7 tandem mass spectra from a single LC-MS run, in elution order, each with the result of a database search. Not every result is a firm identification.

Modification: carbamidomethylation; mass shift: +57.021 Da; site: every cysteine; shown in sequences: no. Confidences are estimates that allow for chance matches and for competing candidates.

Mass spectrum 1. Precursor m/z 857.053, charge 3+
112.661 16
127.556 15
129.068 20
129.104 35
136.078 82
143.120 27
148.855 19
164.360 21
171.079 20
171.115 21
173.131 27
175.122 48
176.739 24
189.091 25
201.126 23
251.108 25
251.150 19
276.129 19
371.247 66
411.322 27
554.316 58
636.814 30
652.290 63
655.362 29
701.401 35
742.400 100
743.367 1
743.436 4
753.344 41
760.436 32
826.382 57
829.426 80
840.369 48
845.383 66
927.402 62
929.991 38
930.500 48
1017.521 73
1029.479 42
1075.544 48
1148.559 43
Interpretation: VAGSEGSSSTLVDYTSTSSTGGS[Phospho]PVR [90%]
Theoretical neutral mass: 2568.1229 Da | Bonds covered: 8 of 25 | Protein match: E3 ubiquitin-protein ligase RBBP6 (Rbbp6, P97868) | Observed mass: 2568.137 Da
What each peak is: 129.068 (int. AG), 136.078 (imm Y), 143.120 (a2), 171.079 (int. ST-H2O), 171.115 (b2), 175.122 (y1), 189.091 (int. ST), 371.247 (y3), 554.316 (y6-H3PO4), 652.290 (y6), 655.362 (y7-H3PO4), 742.400 (y8-H3PO4), 753.344 (y7), 829.426 (y9-H3PO4), 840.369 (y8), 845.383 (y16-NH3²⁺), 927.402 (y9), 1017.521 (y11-H3PO4), 1075.544 (b12)

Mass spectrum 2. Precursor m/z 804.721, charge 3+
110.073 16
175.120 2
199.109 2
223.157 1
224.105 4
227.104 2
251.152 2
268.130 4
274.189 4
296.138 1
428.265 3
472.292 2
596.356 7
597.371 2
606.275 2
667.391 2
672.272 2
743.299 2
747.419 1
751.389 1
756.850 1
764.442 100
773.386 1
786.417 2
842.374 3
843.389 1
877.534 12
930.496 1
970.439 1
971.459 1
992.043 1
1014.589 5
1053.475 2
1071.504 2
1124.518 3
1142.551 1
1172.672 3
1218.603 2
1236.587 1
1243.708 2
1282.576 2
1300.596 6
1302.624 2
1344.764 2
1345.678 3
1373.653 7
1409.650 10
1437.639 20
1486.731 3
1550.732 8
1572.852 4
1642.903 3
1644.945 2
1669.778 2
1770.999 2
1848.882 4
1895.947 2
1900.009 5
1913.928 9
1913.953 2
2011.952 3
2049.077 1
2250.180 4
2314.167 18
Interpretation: S[Phospho]PTM[Oxidation]EQAVQTASAHLPAPAPVGR [95%]; or SPT[Phospho]M[Oxidation]EQAVQTASAHLPAPAPVGR [5%]
Theoretical neutral mass: 2411.1305 Da | Bonds covered: 13 of 22 | Protein match: Protein LSM14 homolog A (Lsm14a, Q8K2F8) | Observed mass: 2411.141 Da
What each peak is, assuming the first: 110.073 (imm H), 175.120 (y1), 199.109 (int. PT), 223.157 (int. HL-CO), 251.152 (int. HL), 268.130 (b3-H3PO4), 296.138 (int. SAH), 428.265 (y4), 596.356 (y6), 667.391 (y7), 672.272 (b6-H3PO4), 743.299 (b7-H3PO4), 747.419 (y8-NH3), 764.442 (y8), 842.374 (b8-H3PO4), 877.534 (y9), 970.439 (b9-H3PO4), 1014.589 (y10), 1071.504 (b10-H3PO4), 1172.672 (y12), 1243.708 (y13), 1300.596 (b13-H3PO4), 1344.764 (y14), 1437.639 (b14-H3PO4), 1550.732 (b15-H3PO4), 1642.903 (y17), 1770.999 (y18), 1900.009 (y19)

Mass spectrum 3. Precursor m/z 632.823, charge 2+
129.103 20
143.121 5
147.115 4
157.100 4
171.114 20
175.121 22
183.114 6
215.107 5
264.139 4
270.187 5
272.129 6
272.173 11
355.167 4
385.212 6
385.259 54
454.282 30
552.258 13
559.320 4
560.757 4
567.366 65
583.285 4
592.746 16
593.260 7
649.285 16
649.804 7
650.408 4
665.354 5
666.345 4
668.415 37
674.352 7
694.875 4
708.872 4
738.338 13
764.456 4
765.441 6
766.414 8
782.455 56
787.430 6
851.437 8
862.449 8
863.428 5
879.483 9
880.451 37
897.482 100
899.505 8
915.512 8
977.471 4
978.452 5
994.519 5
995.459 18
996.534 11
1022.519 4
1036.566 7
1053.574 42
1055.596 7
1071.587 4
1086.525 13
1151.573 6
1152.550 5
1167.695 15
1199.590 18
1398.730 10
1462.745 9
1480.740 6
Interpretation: LGVDNTLS[Phospho]PIR [99%]
Theoretical neutral mass: 1263.6224 Da | Bonds covered: 7 of 10 | Protein match: Origin recognition complex subunit 1 (Orc1, Q9Z1N2) | Observed mass: 1263.631 Da
What each peak is: 129.103 (int. GV-CO), 143.121 (a2), 157.100 (int. GV), 171.114 (b2), 175.121 (y1), 270.187 (b3), 385.212 (b4), 385.259 (y3), 454.282 (y4-H3PO4), 552.258 (y4), 567.366 (y5-H3PO4), 583.285 (b6-NH3), 665.354 (y5), 668.415 (y6-H3PO4), 782.455 (y7-H3PO4), 897.482 (y8-H3PO4), 995.459 (y8), 1053.574 (y10-H3PO4)

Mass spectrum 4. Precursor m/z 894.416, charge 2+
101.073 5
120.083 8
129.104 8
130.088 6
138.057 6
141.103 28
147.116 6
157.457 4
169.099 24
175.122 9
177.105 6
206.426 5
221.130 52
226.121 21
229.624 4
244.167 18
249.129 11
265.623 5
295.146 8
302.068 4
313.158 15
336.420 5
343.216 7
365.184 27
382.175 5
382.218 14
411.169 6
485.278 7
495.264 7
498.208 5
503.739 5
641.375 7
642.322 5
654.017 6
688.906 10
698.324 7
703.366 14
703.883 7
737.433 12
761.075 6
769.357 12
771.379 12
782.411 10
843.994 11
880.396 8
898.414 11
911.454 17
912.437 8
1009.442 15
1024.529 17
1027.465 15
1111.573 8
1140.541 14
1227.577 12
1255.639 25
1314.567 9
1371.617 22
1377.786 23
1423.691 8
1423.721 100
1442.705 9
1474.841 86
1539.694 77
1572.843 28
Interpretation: TFPAGSSLEEASLSS[Phospho]PK [95%]
Theoretical neutral mass: 1786.8026 Da | Bonds covered: 12 of 16 | Protein match: HEAT repeat-containing protein 6 (Heatr6, Q6P1G0) | Observed mass: 1786.817 Da
What each peak is: 120.083 (imm F), 129.104 (y1-H2O), 130.088 (y1-NH3), 147.116 (y1), 221.130 (a2), 226.121 (int. PAG), 244.167 (y2), 249.129 (b2), 411.169 (y3), 498.208 (y4), 698.324 (y6), 769.357 (y7), 880.396 (y8-H2O), 898.414 (y8), 1009.442 (y9-H2O), 1140.541 (y10), 1227.577 (y11), 1314.567 (y12), 1371.617 (y13), 1539.694 (y15)

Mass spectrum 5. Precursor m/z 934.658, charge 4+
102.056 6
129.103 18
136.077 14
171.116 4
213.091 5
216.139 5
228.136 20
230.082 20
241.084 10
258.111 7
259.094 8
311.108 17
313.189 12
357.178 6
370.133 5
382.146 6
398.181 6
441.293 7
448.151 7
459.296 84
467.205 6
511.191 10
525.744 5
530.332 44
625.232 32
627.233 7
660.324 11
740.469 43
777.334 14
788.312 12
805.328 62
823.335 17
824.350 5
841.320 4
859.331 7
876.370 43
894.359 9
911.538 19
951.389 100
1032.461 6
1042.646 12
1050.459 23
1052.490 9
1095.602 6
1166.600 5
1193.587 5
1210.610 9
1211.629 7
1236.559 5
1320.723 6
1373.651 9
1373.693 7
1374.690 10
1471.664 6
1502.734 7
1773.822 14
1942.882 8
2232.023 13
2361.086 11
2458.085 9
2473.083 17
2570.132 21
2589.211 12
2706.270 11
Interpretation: YM[Oxidation]AENPTAGVVQEEEEDNLEYDS[Phospho]DGNPIAPSKK [99%]
Theoretical neutral mass: 3734.5819 Da | Bonds covered: 13 of 32 | Protein match: ATP-dependent RNA helicase DDX42 (Ddx42, Q810A7) | Observed mass: 3734.603 Da
What each peak is: 102.056 (imm E), 129.103 (y1-H2O), 136.077 (imm Y), 228.136 (int. VQ), 241.084 (int. EE-H2O), 258.111 (int. QE), 259.094 (int. EE), 311.108 (b2), 313.189 (int. PSK), 357.178 (int. VQE), 382.146 (b3), 459.296 (y4), 511.191 (b4), 530.332 (y5), 625.232 (b5), 740.469 (y7), 777.334 (y20³⁺), 805.328 (b7-H2O), 823.335 (b7), 876.370 (b8-H2O), 911.538 (y9), 951.389 (b9), 1032.461 (b10-H2O), 1050.459 (b10), 1210.610 (y12-H3PO4), 1373.693 (y13-H3PO4), 1374.690 (y13-H3PO4 iso1), 1471.664 (y13), 1502.734 (y14-H3PO4), 2232.023 (y20-H3PO4)

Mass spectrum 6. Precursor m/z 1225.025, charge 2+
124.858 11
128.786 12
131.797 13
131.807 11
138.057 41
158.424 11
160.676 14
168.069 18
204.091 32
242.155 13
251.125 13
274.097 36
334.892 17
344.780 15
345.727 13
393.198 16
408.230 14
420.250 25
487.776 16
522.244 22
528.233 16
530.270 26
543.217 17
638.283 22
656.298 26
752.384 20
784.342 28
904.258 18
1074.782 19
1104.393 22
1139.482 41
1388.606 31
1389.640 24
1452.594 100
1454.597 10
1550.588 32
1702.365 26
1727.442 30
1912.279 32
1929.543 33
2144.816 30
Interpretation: LQTTDNLLPM[Oxidation]S[Phospho]PEEFDEMSR [90%]
Theoretical neutral mass: 2448.0226 Da | Bonds covered: 4 of 19 | Protein match: Signal transducer and activator of transcription 1 (Stat1, P42225) | Observed mass: 2448.035 Da
What each peak is: 393.198 (y3), 522.244 (y4), 656.298 (b6-NH3), 784.342 (y6), 1139.482 (y9), 1452.594 (y12-H3PO4)

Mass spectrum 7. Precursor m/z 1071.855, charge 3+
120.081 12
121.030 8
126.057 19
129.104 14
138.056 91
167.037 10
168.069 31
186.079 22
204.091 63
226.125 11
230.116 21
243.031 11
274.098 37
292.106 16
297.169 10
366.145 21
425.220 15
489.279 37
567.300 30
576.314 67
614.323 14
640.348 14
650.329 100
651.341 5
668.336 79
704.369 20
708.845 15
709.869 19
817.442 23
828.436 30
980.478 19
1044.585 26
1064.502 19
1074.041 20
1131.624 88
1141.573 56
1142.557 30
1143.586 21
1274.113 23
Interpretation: HSVTAATPPPS[Phospho]PTSGESGDLLSNLLQSPSSAK [45%]; or HSVTAATPPPSPTSGES[Phospho]GDLLSNLLQSPSSAK [5%]
Observed mass: 3212.543 Da
What each peak is, assuming the first: 129.104 (y1-H2O), 425.220 (b4), 489.279 (y5), 567.300 (b6), 576.314 (y6), 640.348 (a7), 650.329 (b7-H2O), 668.336 (b7), 704.369 (y7), 817.442 (y8), 1044.585 (y10), 1131.624 (y11)

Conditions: Derived from Mus musculus. Conditions of this sample: strain: D10.G4.1 T cell line; material: CD4+ T cells; time: 10 min; medium: RPMI 1640 with 10% fetal bovine serum and IL-2; extract: Fe-NTA phosphopeptide enrichment of tryptic digest. Proteins were subjected to digestion with trypsin. The mass spectrometer was Q Exactive HF.